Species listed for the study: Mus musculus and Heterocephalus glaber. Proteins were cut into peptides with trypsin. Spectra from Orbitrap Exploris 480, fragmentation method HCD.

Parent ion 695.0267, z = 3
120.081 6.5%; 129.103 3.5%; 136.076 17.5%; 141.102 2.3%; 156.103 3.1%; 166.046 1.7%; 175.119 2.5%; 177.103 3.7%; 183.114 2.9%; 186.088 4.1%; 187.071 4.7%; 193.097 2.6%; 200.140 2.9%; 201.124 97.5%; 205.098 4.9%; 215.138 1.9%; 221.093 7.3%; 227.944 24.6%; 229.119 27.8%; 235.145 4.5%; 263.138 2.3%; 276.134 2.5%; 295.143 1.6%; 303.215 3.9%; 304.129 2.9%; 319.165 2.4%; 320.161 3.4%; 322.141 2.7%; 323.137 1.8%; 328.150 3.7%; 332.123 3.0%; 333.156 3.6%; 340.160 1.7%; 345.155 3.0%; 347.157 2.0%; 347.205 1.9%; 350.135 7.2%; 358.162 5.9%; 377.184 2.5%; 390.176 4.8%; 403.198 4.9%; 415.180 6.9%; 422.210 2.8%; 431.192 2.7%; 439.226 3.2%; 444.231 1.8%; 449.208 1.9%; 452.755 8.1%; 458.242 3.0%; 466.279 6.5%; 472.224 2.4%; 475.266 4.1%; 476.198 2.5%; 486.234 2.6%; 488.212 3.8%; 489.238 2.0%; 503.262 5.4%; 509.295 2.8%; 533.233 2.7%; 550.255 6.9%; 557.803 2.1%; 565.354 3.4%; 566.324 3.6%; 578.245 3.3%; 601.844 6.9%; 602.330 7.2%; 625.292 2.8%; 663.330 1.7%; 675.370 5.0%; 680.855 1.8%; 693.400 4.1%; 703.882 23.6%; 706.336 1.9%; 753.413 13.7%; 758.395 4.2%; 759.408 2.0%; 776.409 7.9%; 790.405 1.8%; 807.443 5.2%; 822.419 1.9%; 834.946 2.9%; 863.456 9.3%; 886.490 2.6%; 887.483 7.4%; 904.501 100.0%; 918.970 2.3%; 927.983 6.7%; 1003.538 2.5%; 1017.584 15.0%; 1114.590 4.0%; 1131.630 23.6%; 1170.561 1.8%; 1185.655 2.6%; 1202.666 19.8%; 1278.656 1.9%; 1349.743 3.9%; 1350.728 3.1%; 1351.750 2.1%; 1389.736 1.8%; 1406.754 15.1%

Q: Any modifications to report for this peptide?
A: Yep: deamidation on N1.

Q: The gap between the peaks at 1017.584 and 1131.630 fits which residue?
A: The step is 114.046; asparagine (N) has residue mass 114.043 and matches it.

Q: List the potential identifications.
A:
- N[Deamidated]LEGYVGFANLPNQVYRK - high, 98%

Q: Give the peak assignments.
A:
| m/z | ion |
|---|---|
| 120.08 | F immonium |
| 129.10 | y1-H2O |
| 136.08 | Y immonium |
| 177.10 | internal GF-CO |
| 186.09 | internal AN |
| 187.07 | internal EG |
| 193.10 | internal GY-CO |
| 201.12 | a2 |
| 205.10 | internal GF |
| 221.09 | internal GY |
| 229.12 | b2 |
| 235.15 | internal YV-CO |
| 263.14 | internal YV |
| 276.13 | internal GFA |
| 303.22 | y2 |
| 320.16 | internal GYV |
| 332.12 | internal EGY-H2O |
| 333.16 | internal FAN |
| 340.16 | internal PNQ |
| 347.21 | y5 2+ |
| 350.14 | internal EGY |
| 358.16 | b3 |
| 377.18 | internal GYVG |
| 390.18 | internal GFAN |
| 415.18 | b4 |
| 452.76 | y7 2+ |
| 466.28 | y3 |
| 509.30 | y8 2+ |
| 550.26 | a5 |
| 557.80 | y9-NH3 2+ |
| 565.35 | y4 |
| 566.32 | y9 2+ |
| 578.25 | b5 |
| 601.84 | y10 2+ |
| 675.37 | y11 2+ |
| 693.40 | y5 |
| 703.88 | y12 2+ |
| 753.41 | y13 2+ |
| 758.40 | internal PNQVYR |
| 807.44 | y6 |
| 834.95 | y14 2+ |
| 863.46 | y15 2+ |
| 887.48 | y7-NH3 |
| 904.50 | y7 |
| 918.97 | y16-H2O 2+ |
| 927.98 | y16 2+ |
| 1017.58 | y8 |
| 1114.59 | y9-NH3 |
| 1131.63 | y9 |
| 1185.66 | y10-NH3 |
| 1202.67 | y10 |
| 1349.74 | y11 |
| 1389.74 | y12-NH3 |
| 1406.75 | y12 |

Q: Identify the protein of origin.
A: Septin-7 (Septin7, O55131, Mus musculus), residues 25 to 42 (other genes whose proteins hold it: 2).

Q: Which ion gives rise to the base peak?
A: m/z 904.501 is assigned as y7, that is, the last 7 residues (PNQVYRK), charge 1+.

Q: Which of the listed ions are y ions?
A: y2, y3, y4, y5, y6, y7, y8, y9, y10, y11, y12, y13, y14, y15 and y16.

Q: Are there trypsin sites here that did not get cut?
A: Cleavage was missed after R17, for a total of 1.